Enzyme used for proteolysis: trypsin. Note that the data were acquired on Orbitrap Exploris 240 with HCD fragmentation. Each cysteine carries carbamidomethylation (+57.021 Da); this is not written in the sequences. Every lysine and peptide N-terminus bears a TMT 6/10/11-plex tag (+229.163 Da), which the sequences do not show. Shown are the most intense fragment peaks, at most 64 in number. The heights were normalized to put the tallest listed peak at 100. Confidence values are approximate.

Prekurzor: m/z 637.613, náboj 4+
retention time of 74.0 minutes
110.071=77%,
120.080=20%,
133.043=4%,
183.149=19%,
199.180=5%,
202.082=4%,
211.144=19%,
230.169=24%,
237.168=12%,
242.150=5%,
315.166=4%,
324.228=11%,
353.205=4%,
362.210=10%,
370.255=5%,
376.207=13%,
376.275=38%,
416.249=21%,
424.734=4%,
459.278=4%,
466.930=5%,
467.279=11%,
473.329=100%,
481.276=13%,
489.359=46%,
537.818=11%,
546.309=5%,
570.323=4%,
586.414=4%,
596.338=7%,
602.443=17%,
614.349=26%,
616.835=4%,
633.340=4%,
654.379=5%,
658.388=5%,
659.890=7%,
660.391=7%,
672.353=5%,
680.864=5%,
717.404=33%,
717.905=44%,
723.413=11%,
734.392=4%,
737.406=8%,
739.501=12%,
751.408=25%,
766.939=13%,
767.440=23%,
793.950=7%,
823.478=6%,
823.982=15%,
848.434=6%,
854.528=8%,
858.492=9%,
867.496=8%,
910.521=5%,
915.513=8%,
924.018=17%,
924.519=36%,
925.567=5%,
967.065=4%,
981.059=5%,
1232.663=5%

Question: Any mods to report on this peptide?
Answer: Negative.

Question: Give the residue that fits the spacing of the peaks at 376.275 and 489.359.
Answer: The peaks are 113.084 apart, matching leucine or isoleucine (L/I) with residue mass 113.084.

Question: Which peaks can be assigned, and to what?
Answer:
110.071  imm. H
120.080  imm. F
133.043  imm. C(cam)
183.149  internal-PL-CO
211.144  internal-PL
230.169  cleaved tag
242.150  internal-IQ
324.228  internal-PLL
370.255  y4(2+)
376.207  b4(2+)
376.275  y1
416.249  b1
424.734  b5(2+)
481.276  b6(2+)
489.359  y2
537.818  b7(2+)
596.338  b3-H2O
602.443  y3
614.349  b3
616.835  y8(2+)
658.388  b9(2+)
672.353  y9-NH3(2+)
680.864  y9(2+)
723.413  a4
737.406  y10(2+)
739.501  y4
751.408  b4
793.950  y11(2+)
854.528  y5
925.567  y6
1232.663  y8

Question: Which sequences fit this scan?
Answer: WPTHPLLIQCFADHILK
Estimated confidence: confident, 99%

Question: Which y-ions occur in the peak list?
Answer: y1, y2, y3, y4, y5, y6, y8, y9, y10 and y11.